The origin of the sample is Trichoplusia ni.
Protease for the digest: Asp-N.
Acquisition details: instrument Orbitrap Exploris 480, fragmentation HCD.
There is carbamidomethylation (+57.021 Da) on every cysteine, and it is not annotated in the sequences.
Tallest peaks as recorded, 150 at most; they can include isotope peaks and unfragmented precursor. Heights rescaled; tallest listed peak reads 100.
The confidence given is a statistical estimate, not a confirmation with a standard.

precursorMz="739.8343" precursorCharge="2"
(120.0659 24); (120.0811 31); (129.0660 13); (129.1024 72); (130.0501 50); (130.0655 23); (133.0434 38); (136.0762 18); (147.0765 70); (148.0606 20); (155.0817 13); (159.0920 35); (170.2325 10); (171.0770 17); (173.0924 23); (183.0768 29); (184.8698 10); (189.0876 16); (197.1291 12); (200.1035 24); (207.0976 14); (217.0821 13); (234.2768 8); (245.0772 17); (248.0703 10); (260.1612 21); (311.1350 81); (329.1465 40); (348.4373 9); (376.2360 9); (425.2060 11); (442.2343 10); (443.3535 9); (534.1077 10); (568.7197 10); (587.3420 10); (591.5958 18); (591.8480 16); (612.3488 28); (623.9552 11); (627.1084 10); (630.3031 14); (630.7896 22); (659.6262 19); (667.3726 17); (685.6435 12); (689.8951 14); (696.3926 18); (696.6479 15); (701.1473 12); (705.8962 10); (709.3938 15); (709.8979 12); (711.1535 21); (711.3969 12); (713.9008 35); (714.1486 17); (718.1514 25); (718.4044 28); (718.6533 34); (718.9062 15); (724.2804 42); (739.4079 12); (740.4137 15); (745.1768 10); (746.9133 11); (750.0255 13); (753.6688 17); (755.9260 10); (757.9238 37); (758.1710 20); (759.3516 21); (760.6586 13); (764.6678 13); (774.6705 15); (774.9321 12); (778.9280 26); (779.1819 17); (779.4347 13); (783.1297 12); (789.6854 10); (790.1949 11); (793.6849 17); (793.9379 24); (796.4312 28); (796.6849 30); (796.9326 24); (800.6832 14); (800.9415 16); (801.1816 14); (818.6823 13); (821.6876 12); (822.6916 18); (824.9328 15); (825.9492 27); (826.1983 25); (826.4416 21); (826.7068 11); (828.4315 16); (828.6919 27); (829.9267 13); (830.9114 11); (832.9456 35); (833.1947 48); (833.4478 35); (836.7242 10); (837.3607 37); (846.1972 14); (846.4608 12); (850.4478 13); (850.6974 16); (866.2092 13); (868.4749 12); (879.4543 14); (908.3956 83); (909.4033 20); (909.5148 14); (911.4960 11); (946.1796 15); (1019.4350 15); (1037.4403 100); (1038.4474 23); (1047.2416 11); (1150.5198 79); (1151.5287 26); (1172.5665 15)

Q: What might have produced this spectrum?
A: EAQLEALRCEME
Probability correct: 99%
Could also be: n/a

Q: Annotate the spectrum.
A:
y1+	148.0606
y5+	724.2804
y6+	837.3607
y7+	908.3956
y8+	1037.4403
y9+	1150.5198
b3+	329.1465
b4+	442.2343
b8+	911.4960
y1-H2O+	130.0501
y8-H2O+	1019.4350
y10-H2O++	630.7896
b2-H2O+	183.0768
b3-H2O+	311.1350
b4-NH3+	425.2060
a2+	173.0924
imm(C(cam))	133.0434
y7+ M+1	909.4033
y8+ M+1	1038.4474
y9+ M+1	1151.5287

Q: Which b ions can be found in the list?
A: b3, b4 and b8.